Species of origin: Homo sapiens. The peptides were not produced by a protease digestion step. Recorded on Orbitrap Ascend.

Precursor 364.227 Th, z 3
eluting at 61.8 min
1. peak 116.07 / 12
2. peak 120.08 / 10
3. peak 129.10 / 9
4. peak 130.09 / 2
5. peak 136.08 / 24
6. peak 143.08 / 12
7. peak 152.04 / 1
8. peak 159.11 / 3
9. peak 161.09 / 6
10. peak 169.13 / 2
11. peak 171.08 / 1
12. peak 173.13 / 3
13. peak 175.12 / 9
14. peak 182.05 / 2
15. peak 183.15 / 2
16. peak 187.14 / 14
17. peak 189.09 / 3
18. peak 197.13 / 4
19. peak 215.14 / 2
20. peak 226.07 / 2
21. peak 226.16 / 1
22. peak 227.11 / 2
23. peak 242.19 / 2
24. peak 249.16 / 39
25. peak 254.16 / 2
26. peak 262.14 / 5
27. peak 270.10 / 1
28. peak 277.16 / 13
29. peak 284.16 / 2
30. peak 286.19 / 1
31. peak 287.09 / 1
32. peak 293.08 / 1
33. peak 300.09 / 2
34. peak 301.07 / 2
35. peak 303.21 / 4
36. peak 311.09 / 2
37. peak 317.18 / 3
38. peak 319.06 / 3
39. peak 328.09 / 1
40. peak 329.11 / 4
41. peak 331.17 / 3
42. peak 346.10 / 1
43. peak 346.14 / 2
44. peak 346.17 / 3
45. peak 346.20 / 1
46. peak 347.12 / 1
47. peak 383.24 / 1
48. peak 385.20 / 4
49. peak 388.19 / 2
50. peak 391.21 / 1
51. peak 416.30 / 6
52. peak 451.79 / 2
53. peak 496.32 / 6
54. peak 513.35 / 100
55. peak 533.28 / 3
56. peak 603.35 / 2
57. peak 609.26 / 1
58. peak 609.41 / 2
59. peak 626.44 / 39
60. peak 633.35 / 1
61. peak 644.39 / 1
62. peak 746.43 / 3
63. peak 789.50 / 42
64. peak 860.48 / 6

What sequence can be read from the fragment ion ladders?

The uncharged mass of the precursor at m/z 364.227 (3+) is 1089.659 Da.

y ladder, starting at 19.018 for water plus a proton, read from the C-terminus:
y1 175.12: +156.10 = R
y2 303.21: +128.09 = K
y3 416.30: +113.09 = L/I
y4 513.35: +97.05 = P
y5 626.44: +113.09 = L/I
y6 789.50: +163.06 = Y
What remains between the final y ion and the whole peptide (MH+)? 301.17 = a gap of unknown composition

So far the sequence reads <gap 301.17>YLPLKR, with masses in place of the unread parts. L is written for L/I.

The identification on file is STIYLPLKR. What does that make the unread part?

301.17 = STI (calculated 301.164)
Peptide mass: 1089.655 Da (calculated).

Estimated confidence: very high, 99%
Ions assigned: imm. Y at 136.08, a2 at 161.09, b2-18 at 171.08, y1 at 175.12, int(TI-28) at 187.14, b2 at 189.09, int(TI-18) at 197.13, int(TI) at 215.14, int(LK) at 242.19, int(IY-28) at 249.16, int(IY) at 277.16, b3-18 at 284.16, y2-17 at 286.19, y2 at 303.21, y3 at 416.30, y7^2 at 451.79, y4-17 at 496.32, y4 at 513.35, y5-17 at 609.41, y5 at 626.44, y6 at 789.50